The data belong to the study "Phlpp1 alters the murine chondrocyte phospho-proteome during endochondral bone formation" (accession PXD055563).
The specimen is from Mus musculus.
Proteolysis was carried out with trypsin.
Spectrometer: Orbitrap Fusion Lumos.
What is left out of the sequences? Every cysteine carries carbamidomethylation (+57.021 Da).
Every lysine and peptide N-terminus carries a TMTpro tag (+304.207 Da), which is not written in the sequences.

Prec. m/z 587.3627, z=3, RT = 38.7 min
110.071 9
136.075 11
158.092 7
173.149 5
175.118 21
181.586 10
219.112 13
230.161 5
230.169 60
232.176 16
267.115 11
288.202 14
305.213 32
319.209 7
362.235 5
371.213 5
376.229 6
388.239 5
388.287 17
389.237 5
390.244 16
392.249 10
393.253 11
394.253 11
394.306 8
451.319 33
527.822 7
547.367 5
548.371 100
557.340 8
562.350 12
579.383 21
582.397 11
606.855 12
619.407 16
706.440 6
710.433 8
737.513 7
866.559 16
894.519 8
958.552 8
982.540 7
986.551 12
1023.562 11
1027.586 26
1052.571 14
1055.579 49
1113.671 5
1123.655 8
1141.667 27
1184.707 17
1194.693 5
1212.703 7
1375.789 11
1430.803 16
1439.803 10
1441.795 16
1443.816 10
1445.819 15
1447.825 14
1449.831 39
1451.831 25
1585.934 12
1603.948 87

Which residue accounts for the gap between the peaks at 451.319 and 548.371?
Observed difference: 97.052. Matching residue: proline (P). Residue mass: 97.053.

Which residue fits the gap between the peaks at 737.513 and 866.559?
Observed 129.046, residue mass 129.043, matched to glutamate (E).

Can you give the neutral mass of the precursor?
Computed: 1759.066 Da. Method: (m/z − 1.00728) × 3.

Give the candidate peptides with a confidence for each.
  KETSSAPK	0.99

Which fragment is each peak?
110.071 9 ?
136.075 11 ?
158.092 7 ?
173.149 5 ?
175.118 21 ?
181.586 10 ?
219.112 13 ?
230.161 5 ?
230.169 60 ?
232.176 16 ?
267.115 11 ?
288.202 14 ?
305.213 32 intact tag
319.209 7 ?
362.235 5 ?
371.213 5 ?
376.229 6 ?
388.239 5 y5-18^2+
388.287 17 ?
389.237 5 ?
390.244 16 ?
392.249 10 ?
393.253 11 ?
394.253 11 ?
394.306 8 ?
451.319 33 y1
527.822 7 b4^2+
547.367 5 ?
548.371 100 y2
557.340 8 ?
562.350 12 ?
579.383 21 ?
582.397 11 ?
606.855 12 b6^2+
619.407 16 y3
706.440 6 y4
710.433 8 ?
737.513 7 b1
866.559 16 b2
894.519 8 y6
958.552 8 ?
982.540 7 ?
986.551 12 ?
1023.562 11 y7
1027.586 26 ?
1052.571 14 ?
1055.579 49 ?
1113.671 5 a5
1123.655 8 b5-18
1141.667 27 b5
1184.707 17 a6
1194.693 5 b6-18
1212.703 7 b6
1375.789 11 ?
1430.803 16 ?
1439.803 10 ?
1441.795 16 ?
1443.816 10 ?
1445.819 15 ?
1447.825 14 ?
1449.831 39 ?
1451.831 25 ?
1585.934 12 ?
1603.948 87 ?

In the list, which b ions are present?
b1, b2, b4, b5 and b6.